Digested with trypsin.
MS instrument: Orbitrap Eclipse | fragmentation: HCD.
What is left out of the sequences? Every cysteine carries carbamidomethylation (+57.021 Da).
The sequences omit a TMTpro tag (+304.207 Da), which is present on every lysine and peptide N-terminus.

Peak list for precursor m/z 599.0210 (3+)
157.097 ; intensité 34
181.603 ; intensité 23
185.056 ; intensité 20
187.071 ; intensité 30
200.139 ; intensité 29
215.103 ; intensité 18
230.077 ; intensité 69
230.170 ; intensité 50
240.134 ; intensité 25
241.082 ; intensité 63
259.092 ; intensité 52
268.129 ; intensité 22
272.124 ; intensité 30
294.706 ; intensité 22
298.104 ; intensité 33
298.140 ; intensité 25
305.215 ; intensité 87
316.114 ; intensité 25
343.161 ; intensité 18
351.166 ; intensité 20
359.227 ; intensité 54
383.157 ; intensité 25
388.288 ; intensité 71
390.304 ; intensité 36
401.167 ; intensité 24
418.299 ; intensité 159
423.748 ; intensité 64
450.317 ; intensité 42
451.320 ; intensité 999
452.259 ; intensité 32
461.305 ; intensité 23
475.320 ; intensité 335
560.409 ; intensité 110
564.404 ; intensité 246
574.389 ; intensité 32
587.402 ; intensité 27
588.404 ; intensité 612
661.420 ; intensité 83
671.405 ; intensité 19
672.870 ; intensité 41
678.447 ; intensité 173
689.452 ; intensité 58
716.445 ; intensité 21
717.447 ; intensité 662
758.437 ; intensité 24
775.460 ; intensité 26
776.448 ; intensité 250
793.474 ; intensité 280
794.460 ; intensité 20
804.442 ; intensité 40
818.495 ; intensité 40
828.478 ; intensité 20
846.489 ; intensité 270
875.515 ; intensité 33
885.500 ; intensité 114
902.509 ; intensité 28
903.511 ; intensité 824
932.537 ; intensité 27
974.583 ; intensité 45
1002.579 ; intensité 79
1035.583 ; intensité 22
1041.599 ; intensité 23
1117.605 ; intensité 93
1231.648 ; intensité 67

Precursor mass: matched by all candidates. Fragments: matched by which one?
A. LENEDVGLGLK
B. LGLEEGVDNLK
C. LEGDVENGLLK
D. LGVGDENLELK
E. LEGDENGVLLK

(B)

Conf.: high, 99%
Peak annotations: y1 451.320; b6 903.511; b4 717.447; b3 588.404; b2 475.320; y4 793.474; b5 846.489; y4-NH3 776.448; y2 564.404; y3 678.447; b1 418.299; b6-H2O 885.500; a3 560.409; b8 1117.605; tag ion 305.215; y3-NH3 661.420; b7 1002.579; internal DN 230.077; b9 1231.648; internal EE-H2O 241.082; a4 689.452; internal EE 259.092; a7 974.583; a5 818.495; a1 390.304; internal GV 157.097; y5-NH3 875.515; internal EEG-H2O 298.104; internal GVD 272.124; internal EG 187.071; y6-NH3 932.537; y4-H2O 775.460; internal EEG 316.114; internal EGVD 401.167; b5-H2O 828.478; internal VD 215.103; internal DNL 343.161